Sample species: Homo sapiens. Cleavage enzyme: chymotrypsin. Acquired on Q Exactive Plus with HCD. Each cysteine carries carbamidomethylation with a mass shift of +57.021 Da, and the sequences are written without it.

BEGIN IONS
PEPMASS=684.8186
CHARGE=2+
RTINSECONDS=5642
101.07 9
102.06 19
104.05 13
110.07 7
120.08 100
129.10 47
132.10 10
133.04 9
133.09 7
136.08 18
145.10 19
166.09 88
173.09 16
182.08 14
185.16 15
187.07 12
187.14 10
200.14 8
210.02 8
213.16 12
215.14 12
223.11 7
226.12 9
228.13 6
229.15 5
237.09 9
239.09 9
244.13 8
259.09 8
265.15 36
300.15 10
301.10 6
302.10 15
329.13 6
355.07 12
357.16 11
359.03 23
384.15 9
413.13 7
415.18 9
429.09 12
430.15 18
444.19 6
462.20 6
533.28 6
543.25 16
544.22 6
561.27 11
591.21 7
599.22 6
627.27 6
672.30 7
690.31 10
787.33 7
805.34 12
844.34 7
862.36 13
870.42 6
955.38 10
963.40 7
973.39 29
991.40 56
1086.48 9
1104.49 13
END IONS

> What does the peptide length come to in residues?
Peptide length = 12 residues.

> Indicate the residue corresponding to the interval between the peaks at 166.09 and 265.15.
Gap 99.06: valine (V), residue mass 99.07.

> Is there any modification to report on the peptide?
No reportable modification.

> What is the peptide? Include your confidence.
LTCSVEDGELVF
Confidence in the match: 99%
Other possibilities: none close

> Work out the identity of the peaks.
102.06 = immonium E, 120.08 = immonium F, 133.04 = immonium C(cam), 166.09 = y1, 185.16 = internal LV-CO, 187.07 = internal GE, 187.14 = a2, 213.16 = internal LV, 215.14 = b2, 265.15 = y2, 300.15 = internal GEL, 302.10 = internal EDG, 357.16 = b3-H2O, 415.18 = internal DGEL, 444.19 = b4-H2O, 462.20 = b4, 533.28 = a5, 543.25 = b5-H2O, 561.27 = b5, 672.30 = b6-H2O, 690.31 = b6, 787.33 = b7-H2O, 805.34 = b7, 844.34 = b8-H2O, 862.36 = b8, 963.40 = a9, 973.39 = b9-H2O, 991.40 = b9, 1086.48 = b10-H2O, 1104.49 = b10

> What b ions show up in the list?
b2, b4, b5, b6, b7, b8, b9 and b10.

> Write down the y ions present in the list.
y1 and y2.